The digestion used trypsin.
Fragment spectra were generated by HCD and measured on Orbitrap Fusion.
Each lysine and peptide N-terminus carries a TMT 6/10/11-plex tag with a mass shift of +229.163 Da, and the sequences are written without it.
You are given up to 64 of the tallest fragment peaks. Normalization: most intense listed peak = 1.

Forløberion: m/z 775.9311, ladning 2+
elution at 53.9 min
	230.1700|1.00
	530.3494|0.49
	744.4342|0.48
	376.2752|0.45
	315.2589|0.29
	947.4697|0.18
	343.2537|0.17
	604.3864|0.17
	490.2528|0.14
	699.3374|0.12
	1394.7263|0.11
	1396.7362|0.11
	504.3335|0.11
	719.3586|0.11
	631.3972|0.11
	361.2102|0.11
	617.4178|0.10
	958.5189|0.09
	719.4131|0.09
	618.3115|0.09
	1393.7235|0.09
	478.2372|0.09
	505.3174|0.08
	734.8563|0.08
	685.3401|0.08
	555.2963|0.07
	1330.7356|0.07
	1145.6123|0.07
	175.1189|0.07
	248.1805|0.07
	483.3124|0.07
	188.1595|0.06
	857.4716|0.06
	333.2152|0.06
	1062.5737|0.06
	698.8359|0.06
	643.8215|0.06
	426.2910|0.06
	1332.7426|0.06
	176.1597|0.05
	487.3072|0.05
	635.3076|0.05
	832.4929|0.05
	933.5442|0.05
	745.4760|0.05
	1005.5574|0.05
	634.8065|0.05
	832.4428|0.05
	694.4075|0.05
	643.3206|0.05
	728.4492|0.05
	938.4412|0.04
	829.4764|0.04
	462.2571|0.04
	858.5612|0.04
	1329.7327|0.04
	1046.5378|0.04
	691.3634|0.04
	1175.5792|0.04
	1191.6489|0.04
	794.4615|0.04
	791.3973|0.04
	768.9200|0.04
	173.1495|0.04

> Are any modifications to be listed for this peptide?
None to report.

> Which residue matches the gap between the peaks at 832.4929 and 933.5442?
Observed 101.0513, residue mass 101.0477, matched to threonine (T).

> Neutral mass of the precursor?
1549.848 Da, obtained as 2 × (m/z − 1.00728).

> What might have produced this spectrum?
1) MEQTIDVEK | firm

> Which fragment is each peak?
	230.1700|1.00 cleaved tag
	530.3494|0.49 ?
	744.4342|0.48 ?
	376.2752|0.45 y1
	315.2589|0.29 ?
	947.4697|0.18 b6
	343.2537|0.17 ?
	604.3864|0.17 y3
	490.2528|0.14 b2
	699.3374|0.12 ?
	1394.7263|0.11 ?
	1396.7362|0.11 ?
	504.3335|0.11 ?
	719.3586|0.11 b4
	631.3972|0.11 ?
	361.2102|0.11 b1
	617.4178|0.10 ?
	958.5189|0.09 ?
	719.4131|0.09 y4
	618.3115|0.09 b3
	1393.7235|0.09 ?
	478.2372|0.09 ?
	505.3174|0.08 y2
	734.8563|0.08 ?
	685.3401|0.08 ?
	555.2963|0.07 ?
	1330.7356|0.07 ?
	1145.6123|0.07 ?
	175.1189|0.07 ?
	248.1805|0.07 ?
	483.3124|0.07 ?
	188.1595|0.06 ?
	857.4716|0.06 ?
	333.2152|0.06 a1
	1062.5737|0.06 ?
	698.8359|0.06 ?
	643.8215|0.06 ?
	426.2910|0.06 ?
	1332.7426|0.06 ?
	176.1597|0.05 ?
	487.3072|0.05 y2-H2O
	635.3076|0.05 ?
	832.4929|0.05 y5
	933.5442|0.05 y6
	745.4760|0.05 ?
	1005.5574|0.05 ?
	634.8065|0.05 ?
	832.4428|0.05 b5
	694.4075|0.05 ?
	643.3206|0.05 ?
	728.4492|0.05 ?
	938.4412|0.04 ?
	829.4764|0.04 ?
	462.2571|0.04 a2
	858.5612|0.04 ?
	1329.7327|0.04 ?
	1046.5378|0.04 b7
	691.3634|0.04 a4
	1175.5792|0.04 b8
	1191.6489|0.04 ?
	794.4615|0.04 ?
	791.3973|0.04 ?
	768.9200|0.04 ?
	173.1495|0.04 ?